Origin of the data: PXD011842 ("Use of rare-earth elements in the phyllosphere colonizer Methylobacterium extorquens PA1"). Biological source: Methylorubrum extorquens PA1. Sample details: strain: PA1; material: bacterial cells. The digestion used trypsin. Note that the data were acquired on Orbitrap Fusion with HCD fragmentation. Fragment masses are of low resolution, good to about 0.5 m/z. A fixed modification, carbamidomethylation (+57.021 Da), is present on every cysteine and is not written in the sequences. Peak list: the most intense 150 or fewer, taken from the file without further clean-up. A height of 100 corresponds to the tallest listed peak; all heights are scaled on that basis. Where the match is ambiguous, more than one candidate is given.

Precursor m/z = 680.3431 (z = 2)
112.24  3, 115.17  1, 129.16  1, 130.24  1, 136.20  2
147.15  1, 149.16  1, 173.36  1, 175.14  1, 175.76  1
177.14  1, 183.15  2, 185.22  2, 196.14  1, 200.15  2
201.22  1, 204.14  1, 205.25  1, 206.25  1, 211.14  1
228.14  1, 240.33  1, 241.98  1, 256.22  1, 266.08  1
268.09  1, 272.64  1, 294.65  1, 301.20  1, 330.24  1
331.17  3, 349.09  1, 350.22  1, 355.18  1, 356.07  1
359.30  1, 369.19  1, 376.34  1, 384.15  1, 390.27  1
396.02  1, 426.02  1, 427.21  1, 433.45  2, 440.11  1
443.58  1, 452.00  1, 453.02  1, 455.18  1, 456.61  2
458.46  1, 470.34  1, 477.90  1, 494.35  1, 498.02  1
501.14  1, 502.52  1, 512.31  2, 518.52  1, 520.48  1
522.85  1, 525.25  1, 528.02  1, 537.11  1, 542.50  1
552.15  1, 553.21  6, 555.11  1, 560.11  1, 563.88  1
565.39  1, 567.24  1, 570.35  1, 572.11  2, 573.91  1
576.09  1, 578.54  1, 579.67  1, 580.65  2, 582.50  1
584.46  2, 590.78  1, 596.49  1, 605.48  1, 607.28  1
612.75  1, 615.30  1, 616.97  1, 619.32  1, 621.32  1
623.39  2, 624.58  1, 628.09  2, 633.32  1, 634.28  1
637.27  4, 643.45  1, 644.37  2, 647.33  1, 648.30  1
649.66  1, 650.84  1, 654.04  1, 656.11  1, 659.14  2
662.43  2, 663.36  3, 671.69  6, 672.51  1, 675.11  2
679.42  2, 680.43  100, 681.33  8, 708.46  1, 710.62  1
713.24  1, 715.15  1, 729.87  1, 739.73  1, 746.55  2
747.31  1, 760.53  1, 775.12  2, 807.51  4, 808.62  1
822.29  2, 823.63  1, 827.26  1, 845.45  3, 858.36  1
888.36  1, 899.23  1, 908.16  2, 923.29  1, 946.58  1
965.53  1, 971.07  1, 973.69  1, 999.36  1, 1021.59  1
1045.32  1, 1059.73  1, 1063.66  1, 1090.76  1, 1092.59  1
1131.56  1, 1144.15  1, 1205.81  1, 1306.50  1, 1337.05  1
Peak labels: [(553.21, "b5+"), (671.69, "prec-H2O++"), (807.51, "y7+"), (112.24, "b1+"), (136.20, "imm(Y)"), (808.62, "y7+ 13C"), (1092.59, "y10+"), (268.09, "b2+"), (175.14, "y1+"), (823.63, "b8+"), (1021.59, "y9+"), (240.33, "a2+")]
Assignment: (pyro)-QRAVDAAQYQAR
Estimated probability: 0.85
Mods: cyclisation to pyroglutamate on the N-terminus | Calculated monoisotopic mass: 1358.6691 Da | Bonds covered: 6 of 11 | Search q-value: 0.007